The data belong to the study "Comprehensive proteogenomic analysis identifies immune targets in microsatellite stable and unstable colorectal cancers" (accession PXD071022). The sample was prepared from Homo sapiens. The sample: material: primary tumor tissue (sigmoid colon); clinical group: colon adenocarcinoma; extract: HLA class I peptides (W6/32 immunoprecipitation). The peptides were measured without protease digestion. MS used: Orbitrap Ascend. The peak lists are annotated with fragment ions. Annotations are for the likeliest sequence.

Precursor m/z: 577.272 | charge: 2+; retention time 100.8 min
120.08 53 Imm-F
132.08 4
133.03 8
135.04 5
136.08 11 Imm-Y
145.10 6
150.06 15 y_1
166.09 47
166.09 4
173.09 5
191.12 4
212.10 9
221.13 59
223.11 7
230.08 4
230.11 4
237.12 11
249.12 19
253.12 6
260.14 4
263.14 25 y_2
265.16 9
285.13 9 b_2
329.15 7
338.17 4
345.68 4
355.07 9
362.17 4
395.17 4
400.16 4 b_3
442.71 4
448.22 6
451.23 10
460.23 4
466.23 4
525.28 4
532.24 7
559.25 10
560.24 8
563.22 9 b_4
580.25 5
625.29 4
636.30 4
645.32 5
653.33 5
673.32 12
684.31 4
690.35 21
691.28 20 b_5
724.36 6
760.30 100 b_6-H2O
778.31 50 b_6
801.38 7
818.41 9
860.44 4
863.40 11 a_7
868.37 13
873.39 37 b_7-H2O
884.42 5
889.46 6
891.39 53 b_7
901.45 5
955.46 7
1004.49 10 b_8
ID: HFDYQSLLM
Probability correct: 99%
Elemental formula: C53H76N12O15S | Backbone bonds with an ion: 7 of 8 | From protein: Ubiquitin-conjugating enzyme E2 Z (UBE2Z, Q9H832) | Protein positions: 307-315 | Observed mass: 1152.529 Da | Residues the ladder does not order: H1-F2